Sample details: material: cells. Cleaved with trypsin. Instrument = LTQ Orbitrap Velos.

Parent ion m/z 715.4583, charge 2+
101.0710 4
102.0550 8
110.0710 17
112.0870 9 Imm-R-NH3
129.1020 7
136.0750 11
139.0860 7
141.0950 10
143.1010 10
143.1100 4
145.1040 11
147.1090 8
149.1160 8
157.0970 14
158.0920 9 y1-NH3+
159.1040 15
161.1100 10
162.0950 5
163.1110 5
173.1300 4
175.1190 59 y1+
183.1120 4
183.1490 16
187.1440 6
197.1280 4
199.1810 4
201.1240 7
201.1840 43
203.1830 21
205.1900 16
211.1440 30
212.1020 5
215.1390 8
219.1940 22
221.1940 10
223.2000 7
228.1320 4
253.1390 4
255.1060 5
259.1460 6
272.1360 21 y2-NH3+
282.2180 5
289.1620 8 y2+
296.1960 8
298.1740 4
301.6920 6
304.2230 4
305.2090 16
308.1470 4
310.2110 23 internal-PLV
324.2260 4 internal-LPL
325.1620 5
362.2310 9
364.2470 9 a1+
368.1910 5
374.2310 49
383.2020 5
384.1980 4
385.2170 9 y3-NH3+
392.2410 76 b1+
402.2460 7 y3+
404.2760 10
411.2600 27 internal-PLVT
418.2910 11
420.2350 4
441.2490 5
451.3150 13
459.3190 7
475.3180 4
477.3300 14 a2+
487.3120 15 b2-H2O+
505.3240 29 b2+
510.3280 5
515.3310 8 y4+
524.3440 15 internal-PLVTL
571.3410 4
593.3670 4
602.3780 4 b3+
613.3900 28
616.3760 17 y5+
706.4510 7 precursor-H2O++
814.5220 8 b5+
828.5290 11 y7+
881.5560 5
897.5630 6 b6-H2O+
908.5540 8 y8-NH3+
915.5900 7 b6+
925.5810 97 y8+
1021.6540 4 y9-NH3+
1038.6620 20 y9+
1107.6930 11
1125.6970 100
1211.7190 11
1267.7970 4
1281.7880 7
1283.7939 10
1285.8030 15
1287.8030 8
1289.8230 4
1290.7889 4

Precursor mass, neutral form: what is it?
1428.902 Da, found by subtracting 1.00728 from the m/z and multiplying the difference by 2.

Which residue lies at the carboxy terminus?
Arginine, i.e. R.

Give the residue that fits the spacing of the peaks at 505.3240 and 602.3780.
Observed 97.0540, residue mass 97.0528, matched to proline (P).

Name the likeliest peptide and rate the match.
[+304.2054]-SLPLVTLINR
Confidence in the match: 99%

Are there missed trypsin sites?
No missed cleavages.

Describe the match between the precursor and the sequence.
Error in ppm: +3.5 (calculated m/z 715.4558).

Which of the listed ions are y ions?
y1, y2, y3, y4, y5, y7, y8 and y9.

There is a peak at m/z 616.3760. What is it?
m/z 616.3760, ion y5+, the last 5 residues (TLINR), charge 1+.